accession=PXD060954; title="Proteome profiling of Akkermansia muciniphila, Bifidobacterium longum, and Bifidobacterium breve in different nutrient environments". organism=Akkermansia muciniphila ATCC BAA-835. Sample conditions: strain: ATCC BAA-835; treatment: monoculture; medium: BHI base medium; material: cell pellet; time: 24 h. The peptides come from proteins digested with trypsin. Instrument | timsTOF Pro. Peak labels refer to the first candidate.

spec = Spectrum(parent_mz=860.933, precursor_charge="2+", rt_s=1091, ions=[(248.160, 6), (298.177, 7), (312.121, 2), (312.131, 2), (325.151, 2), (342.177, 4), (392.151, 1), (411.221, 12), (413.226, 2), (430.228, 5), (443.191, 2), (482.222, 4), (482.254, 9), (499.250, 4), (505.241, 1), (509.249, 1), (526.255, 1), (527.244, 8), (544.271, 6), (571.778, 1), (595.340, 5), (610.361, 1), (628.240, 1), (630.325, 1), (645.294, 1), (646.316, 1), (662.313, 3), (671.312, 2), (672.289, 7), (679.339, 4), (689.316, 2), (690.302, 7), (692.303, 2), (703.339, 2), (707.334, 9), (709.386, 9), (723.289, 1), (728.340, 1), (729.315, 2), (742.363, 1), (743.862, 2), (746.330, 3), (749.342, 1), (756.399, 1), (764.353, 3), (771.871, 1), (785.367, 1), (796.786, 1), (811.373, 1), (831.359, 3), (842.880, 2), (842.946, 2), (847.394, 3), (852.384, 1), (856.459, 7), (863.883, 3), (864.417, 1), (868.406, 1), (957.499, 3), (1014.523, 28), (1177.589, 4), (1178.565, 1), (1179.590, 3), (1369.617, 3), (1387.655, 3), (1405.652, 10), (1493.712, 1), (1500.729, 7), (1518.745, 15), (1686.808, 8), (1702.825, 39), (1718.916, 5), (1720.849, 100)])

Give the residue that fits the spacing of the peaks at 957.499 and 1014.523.
Between the peaks lies a gap of 57.024, matching glycine (G), for which the residue mass is 57.021.

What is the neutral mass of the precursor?
First m/z − 1.00728, then × 2: 1719.851 Da.

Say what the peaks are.
y(2) +TK (248.160) | y(3) +Y (411.221) | y(4) +A (482.254) | y(5) +L (595.340) | y(6) +N (709.386) | y(7) +F (856.459) | y(8) +T (957.499) | y(9) +G (1014.523) | y(10) +Y (1177.589) | y(11)++ +N (646.316) | y(12) +N (1405.652) | y(12)++ (703.339) | y(13) +L (1518.745) | b(4) (430.228) | b(5) +N (544.271) | b(6) +Y (707.334) | b(7) +G (764.353) | y(9)-NH3++ (499.250) | y(12)-H2O (1387.655) | y(13)-H2O (1500.729) | b(3)-H2O (298.177) | b(5)-H2O (526.255) | b(5)-NH3 (527.244) | b(6)-H2O (689.316) | b(6)-NH3 (690.302) | b(8)-H2O (847.394) | a(6) (679.339) | precursor (1720.849) | int LNN (342.177) | int LNNY (505.241)

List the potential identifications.
TTLNNYGTFNLAYTK [very high]

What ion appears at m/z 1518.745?
That's y(13) at m/z 1518.745, in other words the last 13 residues (LNNYGTFNLAYTK), charge 1+.

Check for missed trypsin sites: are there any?
Count: 0.